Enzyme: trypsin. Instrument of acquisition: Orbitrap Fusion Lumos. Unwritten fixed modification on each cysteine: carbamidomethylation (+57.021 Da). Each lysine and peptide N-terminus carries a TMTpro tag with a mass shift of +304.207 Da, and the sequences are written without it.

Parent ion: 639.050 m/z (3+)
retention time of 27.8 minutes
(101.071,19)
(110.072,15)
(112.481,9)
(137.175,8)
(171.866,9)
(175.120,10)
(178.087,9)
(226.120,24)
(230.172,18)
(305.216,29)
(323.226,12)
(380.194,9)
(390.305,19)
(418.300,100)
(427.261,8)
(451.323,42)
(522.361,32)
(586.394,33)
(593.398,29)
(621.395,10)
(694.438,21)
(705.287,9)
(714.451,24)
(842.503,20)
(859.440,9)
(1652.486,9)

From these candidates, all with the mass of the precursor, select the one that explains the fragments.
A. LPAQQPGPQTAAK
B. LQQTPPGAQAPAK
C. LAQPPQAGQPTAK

(A)

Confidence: 0.99
Fragment assignments: imm Q = 101.071, int. QP = 226.120, tag ion = 305.216, int. QPGP = 380.194, a1 = 390.305, b1 = 418.300, y1 = 451.323, y2 = 522.361, b3 = 586.394, y3 = 593.398, y4 = 694.438, b4 = 714.451, b5 = 842.503